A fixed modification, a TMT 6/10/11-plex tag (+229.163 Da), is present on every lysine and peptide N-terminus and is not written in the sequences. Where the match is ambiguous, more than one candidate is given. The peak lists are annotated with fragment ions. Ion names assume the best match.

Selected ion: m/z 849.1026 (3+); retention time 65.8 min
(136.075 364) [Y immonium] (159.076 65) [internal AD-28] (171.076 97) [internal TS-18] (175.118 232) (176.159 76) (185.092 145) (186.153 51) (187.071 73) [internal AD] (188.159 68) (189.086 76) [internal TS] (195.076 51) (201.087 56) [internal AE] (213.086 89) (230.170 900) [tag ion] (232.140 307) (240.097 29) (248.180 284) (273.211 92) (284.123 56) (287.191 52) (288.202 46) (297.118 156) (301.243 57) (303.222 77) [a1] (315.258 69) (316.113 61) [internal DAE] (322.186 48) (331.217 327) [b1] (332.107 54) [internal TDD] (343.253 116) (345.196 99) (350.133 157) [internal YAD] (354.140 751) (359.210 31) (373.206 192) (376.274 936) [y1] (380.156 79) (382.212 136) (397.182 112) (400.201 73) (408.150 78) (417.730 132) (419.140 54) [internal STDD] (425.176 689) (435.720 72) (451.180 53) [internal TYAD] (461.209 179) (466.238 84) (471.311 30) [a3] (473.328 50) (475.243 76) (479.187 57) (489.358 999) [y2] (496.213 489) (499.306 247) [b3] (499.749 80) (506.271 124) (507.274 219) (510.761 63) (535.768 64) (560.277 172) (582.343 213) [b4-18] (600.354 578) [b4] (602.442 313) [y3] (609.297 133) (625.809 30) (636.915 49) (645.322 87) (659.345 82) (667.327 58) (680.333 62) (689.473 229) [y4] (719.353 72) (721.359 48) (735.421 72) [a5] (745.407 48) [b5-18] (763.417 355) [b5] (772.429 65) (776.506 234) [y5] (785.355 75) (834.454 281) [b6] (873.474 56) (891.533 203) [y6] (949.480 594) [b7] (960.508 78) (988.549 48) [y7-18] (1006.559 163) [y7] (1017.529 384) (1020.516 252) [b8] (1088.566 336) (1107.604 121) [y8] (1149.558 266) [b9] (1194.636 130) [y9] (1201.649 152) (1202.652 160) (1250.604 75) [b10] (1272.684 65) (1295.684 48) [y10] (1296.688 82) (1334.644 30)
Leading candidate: TPATYADAETTSTDDSSILK 99%
Mods: only the fixed ones | Monoisotopic mass: 2544.2849 Da | Precursor mass error: +0.4 ppm | Cleavages seen: 18 of 19 | Protein match: RAB6-interacting golgin (Gorab, Q8IQQ4) | Protein positions: 132-151 | Protein's organism: Drosophila melanogaster | Precursor neutral mass: 2544.286 Da

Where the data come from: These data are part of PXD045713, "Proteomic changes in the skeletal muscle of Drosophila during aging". organism=Drosophila melanogaster. Conditions of this sample: run type: fraction series; strain: w1118; material: thorax (skeletal muscle), male; mixed conditions: age 1 week and 8 weeks; fraction: 5. Protein digestion was performed with trypsin. Run on Orbitrap Fusion, fragmented with HCD.